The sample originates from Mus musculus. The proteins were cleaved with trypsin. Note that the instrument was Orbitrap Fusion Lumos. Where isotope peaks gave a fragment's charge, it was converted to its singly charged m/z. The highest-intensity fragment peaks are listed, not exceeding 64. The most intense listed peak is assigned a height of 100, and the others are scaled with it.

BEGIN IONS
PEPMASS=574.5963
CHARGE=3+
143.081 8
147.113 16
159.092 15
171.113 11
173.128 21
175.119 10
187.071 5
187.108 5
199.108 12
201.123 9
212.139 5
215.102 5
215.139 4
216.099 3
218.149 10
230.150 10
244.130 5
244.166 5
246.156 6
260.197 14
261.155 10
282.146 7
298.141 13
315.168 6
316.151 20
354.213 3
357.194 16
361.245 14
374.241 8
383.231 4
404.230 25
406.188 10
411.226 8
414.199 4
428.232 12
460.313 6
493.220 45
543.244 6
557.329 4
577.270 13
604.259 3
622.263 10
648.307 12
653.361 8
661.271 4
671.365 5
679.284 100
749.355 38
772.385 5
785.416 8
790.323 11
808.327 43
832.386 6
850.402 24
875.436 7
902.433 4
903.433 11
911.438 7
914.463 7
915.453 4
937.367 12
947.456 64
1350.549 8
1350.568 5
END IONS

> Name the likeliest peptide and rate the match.
AATKPTTNEEGESC(cam)AR (confident, 99%)

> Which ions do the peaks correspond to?
b2 143.081
y1 175.119
b3 244.130
y2 246.156
b4-H2O 354.213
y3 406.188
internal PTTN 414.199
y4 493.220
internal PTTNE 543.244
y5 622.263
b7-H2O 653.361
y6-H2O 661.271
y6 679.284
b8 785.416
y7-H2O 790.323
y7 808.327
b9 914.463
y8 937.367
y12 1350.568

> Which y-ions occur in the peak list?
y1, y2, y3, y4, y5, y6, y7, y8 and y12.

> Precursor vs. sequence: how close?
m/z calculated: 574.5968. Resulting error: -0.9 ppm.

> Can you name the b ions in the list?
b2, b3, b8 and b9.

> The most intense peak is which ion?
The peak at m/z 679.284 belongs to y6, i.e. the last 6 residues (GESCAR), charge 1+.